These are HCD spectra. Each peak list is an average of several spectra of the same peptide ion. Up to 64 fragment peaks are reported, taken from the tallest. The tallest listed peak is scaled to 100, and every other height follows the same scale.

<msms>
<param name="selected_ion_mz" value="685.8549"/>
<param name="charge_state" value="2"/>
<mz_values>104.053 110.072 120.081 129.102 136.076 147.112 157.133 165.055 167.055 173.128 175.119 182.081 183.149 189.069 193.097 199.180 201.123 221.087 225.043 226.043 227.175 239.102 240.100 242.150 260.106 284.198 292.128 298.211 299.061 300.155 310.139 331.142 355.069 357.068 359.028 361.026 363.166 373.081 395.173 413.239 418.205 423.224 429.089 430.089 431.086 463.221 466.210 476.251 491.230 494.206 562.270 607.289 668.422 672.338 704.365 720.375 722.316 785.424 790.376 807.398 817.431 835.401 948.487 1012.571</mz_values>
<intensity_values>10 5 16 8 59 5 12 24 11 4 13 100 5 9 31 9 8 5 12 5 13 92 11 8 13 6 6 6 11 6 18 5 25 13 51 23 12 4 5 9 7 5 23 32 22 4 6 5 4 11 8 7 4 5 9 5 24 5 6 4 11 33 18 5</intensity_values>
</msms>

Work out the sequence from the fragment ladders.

Precursor m/z 685.8549 at 2+ works out to 1369.695 Da neutral mass.

Starting from water plus a proton (19.018), the y series reads from the C-terminus:
y1 182.081: +163.063 = Y
y2 239.102: +57.021 = G
y3 310.139: +71.037 = A
y4 423.224: +113.085 = L/I
Subtract the last y ion from the whole peptide (MH+): 947.48 = residues not identified by this step

In the b series, reading runs from the N-terminus and begins at a proton (1.007):
b2 189.069: +188.062 = a gap that may be G + M, or S + T (this step gives no order)
b3 260.106: +71.037 = A
b5 494.206: +234.100 = a gap that may be A + Y, or F + S, or H + P (this step gives no order)
b6 607.289: +113.083 = L/I
b7 722.316: +115.027 = D
b8 835.401: +113.085 = L/I
b9 948.487: +113.086 = L/I

Together the steps give [188.062 Da]A[234.100 Da]LDLLLAGY, with each open stretch written as its mass. I and L are not distinguished.

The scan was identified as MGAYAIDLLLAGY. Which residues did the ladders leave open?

188.062 Da is MG, whose residues add up to 188.062.
234.100 Da is YA, whose residues add up to 234.100.
The whole peptide comes to 1369.695 Da, against 1369.695 measured.

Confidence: secure
What each peak is: 104.053: M immonium, 136.076: Y immonium, 182.081: y1, 189.069: b2, 199.180: internal-LL-CO, 227.175: internal-LL, 239.102: y2, 242.150: internal-LAG, 260.106: b3, 292.128: y3-H2O, 298.211: internal-LLA, 300.155: internal-AID, 310.139: y3, 363.166: internal-GAYA, 413.239: internal-AIDL, 423.224: y4, 463.221: internal-YAID, 466.210: a5, 494.206: b5, 607.289: b6, 722.316: b7, 807.398: a8, 835.401: b8, 948.487: b9